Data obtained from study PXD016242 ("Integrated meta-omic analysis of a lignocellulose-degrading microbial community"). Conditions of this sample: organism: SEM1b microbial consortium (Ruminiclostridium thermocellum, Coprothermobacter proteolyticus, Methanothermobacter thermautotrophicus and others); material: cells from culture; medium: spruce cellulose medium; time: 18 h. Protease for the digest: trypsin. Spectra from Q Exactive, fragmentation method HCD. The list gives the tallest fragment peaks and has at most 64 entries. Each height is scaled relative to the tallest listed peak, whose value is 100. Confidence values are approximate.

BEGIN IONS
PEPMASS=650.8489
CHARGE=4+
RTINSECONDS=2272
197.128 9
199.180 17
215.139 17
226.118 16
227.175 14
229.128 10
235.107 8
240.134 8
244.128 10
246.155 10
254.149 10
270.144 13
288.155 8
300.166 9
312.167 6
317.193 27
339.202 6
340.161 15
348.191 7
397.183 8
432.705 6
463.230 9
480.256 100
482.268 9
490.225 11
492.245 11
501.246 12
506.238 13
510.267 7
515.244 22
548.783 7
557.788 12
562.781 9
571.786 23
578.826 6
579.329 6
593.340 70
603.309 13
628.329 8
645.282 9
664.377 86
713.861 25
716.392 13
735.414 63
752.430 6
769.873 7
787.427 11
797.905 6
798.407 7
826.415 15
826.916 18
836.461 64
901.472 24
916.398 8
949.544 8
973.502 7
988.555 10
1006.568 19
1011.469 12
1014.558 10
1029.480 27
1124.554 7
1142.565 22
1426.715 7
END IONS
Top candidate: EKVHC[+57.0215]DFLILGGGPAGLTAAIYAAR
P(correct): 99%
Modifications: carbamidomethylation on C5
Elemental formula: C117H186N32O33S
Explained intensity: 78%
Backbone bonds with an ion: 14 of 24
Neutral mass: 2599.366 Da
Ions assigned:
- y(4), 480.256
- y(6), 664.377
- y(5), 593.340
- y(8), 836.461
- y(7), 735.414
- y(3), 317.193
- b(8), 1029.480
- b(13)^2+, 713.861
- b(9)^2+, 571.786
- b(8)^2+, 515.244
- b(9), 1142.565
- y(10), 1006.568
- b(16)^2+ isotope, 826.916
- LT internal, 215.139
- LI-CO internal, 199.180
- GPA internal, 226.118
- b(16)^2+, 826.415
- LI internal, 227.175
- b(8)-H2O^2+, 506.238
- b(8)-H2O, 1011.469
- TAA internal, 244.128
- y(2), 246.155
- y(10)-H2O, 988.555
- y(2)-NH3, 229.128
- y(3)-NH3, 300.166
- y(4)-NH3, 463.230
- b(9)-H2O^2+, 562.781
- LT-H2O internal, 197.128
- y(9), 949.544
- YA internal, 235.107
- b(10)^2+, 628.329
- b(2)-H2O, 240.134
- b(7), 916.398
- AIY internal, 348.191
- b(9)-H2O, 1124.554
- b(13), 1426.715
- b(15)^2+ isotope, 798.407
- y(12)-H2O^2+ isotope, 579.329
- y(12)-H2O^2+, 578.826
- b(15)^2+, 797.905
- b(3)-H2O, 339.202
Another precursor seems to contribute: SSLLNAILGEER (2+), giving b(3) 288.155, y(4) 490.225, y(5) 603.309, y(6) 716.392, y(7) 787.427, y(8) 901.472, y(9) 1014.558